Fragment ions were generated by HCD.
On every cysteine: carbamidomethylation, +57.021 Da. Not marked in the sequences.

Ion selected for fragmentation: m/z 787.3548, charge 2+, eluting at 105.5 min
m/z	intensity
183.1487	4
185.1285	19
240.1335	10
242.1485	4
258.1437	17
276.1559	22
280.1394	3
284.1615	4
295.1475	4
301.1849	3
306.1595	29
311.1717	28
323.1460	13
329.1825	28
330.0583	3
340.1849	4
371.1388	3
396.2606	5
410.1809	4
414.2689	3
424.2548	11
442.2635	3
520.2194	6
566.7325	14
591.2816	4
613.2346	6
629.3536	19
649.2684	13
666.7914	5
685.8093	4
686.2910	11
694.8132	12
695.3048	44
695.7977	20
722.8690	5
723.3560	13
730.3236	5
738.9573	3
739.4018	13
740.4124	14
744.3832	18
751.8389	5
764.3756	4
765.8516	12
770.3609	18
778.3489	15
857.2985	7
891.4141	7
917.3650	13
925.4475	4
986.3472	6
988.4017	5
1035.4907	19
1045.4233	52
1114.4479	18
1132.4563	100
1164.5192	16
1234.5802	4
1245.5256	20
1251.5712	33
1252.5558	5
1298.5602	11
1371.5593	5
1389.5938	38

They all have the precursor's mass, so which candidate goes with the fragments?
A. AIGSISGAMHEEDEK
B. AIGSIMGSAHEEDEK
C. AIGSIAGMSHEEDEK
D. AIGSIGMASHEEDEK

A, namely AIGSISGAMHEEDEK.

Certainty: good
Fragment matches: 185.1285: b2; 242.1485: b3; 258.1437: y2-H2O; 276.1559: y2; 301.1849: a4; 311.1717: b4-H2O; 329.1825: b4; 414.2689: a5; 424.2548: b5-H2O; 442.2635: b5; 520.2194: y4; 566.7325: y10 2+; 649.2684: y5; 666.7914: y12 2+; 686.2910: y13-H2O 2+; 695.3048: y13 2+; 751.8389: y14 2+; 778.3489: precursor-H2O 2+; 917.3650: y7; 925.4475: b10; 988.4017: y8; 1045.4233: y9; 1114.4479: y10-H2O; 1132.4563: y10; 1245.5256: y11; 1298.5602: b13; 1371.5593: y13-H2O; 1389.5938: y13